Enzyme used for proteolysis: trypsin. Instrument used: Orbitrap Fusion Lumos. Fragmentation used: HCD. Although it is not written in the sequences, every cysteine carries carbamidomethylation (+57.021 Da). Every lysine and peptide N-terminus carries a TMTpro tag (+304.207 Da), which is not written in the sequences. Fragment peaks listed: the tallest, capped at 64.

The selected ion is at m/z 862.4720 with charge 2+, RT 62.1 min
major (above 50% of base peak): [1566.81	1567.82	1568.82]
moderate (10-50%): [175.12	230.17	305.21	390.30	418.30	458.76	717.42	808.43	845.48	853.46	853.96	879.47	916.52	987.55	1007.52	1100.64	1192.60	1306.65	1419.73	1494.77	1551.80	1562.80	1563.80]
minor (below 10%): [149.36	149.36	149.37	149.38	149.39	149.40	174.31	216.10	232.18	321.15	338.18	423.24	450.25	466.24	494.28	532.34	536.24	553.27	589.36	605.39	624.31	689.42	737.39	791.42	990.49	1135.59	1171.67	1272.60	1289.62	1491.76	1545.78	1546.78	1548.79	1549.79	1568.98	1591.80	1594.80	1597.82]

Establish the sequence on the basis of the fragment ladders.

The precursor at m/z 862.4720 with charge 2+ has a neutral mass of 1722.929 Da.

The y ions, taken from the C-terminus, build up from water plus a proton (19.018):
y1 175.12: +156.10 = R
y2 338.18: +163.06 = Y
y3 466.24: +128.06 = Q
y4 553.27: +87.03 = S
y5 624.31: +71.04 = A
y6 737.39: +113.08 = L/I
y7 808.43: +71.04 = A
y8 879.47: +71.04 = A
y9 1007.52: +128.05 = Q
y10 1135.59: +128.07 = Q
y11 1192.60: +57.01 = G
y12 1306.65: +114.05 = N
Step from the last y ion to MH+: 417.29 = L/I with the terminal +304.21

The b ladder begins at 1.007 (a proton) and is read from the N-terminus:
b1 418.30: +417.29 = L/I with the terminal +304.21
b2 532.34: +114.04 = N
b3 589.36: +57.02 = G
b4 717.42: +128.06 = Q
b5 845.48: +128.06 = Q
b6 916.52: +71.04 = A
b7 987.55: +71.03 = A
b8 1100.64: +113.09 = L/I
b9 1171.67: +71.03 = A

Answer: the peptide is LNGQQAALASQYR, with calculated mass 1722.934 Da. The ladders do not distinguish L from I.

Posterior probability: 0.99
Peak assignments:
- y1 +R, 175.12
- y2 +Y, 338.18
- y3 +Q, 466.24
- y4 +S, 553.27
- y5 +A, 624.31
- y6 +L, 737.39
- y7 +A, 808.43
- y8 +A, 879.47
- y9 +Q, 1007.52
- y10 +Q, 1135.59
- y11 +G, 1192.60
- y12 +N, 1306.65
- b1 +L, 418.30
- b2 +N, 532.34
- b3 +G, 589.36
- b4 +Q, 717.42
- b5 +Q, 845.48
- b6 +A, 916.52
- b7 +A, 987.55
- b8 +L, 1100.64
- b9 +A, 1171.67
- y2-NH3, 321.15
- y4-NH3, 536.24
- y9-NH3, 990.49
- y12-NH3, 1289.62
- a1, 390.30
- a4, 689.42
- precursor-H2O++, 853.46
- precursor-NH3++, 853.96
- int(SQ), 216.10
- tag ion, 305.21